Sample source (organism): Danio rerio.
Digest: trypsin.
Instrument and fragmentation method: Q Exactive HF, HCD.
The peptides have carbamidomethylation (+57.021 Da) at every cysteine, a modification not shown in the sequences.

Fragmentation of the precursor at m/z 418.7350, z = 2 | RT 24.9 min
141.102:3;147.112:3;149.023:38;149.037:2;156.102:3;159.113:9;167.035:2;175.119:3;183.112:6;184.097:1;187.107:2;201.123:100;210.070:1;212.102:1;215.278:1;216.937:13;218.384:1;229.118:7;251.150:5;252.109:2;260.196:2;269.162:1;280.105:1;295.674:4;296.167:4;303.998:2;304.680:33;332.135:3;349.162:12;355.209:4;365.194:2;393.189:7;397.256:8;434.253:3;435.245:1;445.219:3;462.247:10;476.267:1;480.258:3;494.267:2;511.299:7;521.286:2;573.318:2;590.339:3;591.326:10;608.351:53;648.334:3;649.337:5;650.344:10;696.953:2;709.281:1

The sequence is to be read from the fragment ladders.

The 2+ precursor ion, m/z 418.7350, has neutral mass 835.455 Da.

y series, C-terminal end first, starting from the mass of water plus a proton (19.018):
y1 147.112: +128.094 = K
y2 260.196: +113.084 = L/I
y3 397.256: +137.060 = H
y4 511.299: +114.043 = N
y5 608.351: +97.052 = P
From the final y ion to the whole peptide (MH+): 228.11 = a gap, perhaps D + L/I, or E + V, or M + P

Result: [228.11]PNHLK, incomplete where a mass is shown. Mass does not tell L from I, so L stands for either.

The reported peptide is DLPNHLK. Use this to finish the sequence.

228.11 = DL (calculated 228.111)
The whole peptide comes to 835.455 Da, against 835.455 measured.

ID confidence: 98%
Labelled peaks:
y1	147.112
y2	260.196
y3	397.256
y4	511.299
y5	608.351
y5(2+)	304.680
b2	229.118
y4-NH3	494.267
y5-NH3	591.326
y5-NH3(2+)	296.167
a2	201.123
int(PN)	212.102
int(HL)	251.150
int(NH)	252.109
int(PNH)	349.162
int(NHL)	365.194
int(LPNH)	462.247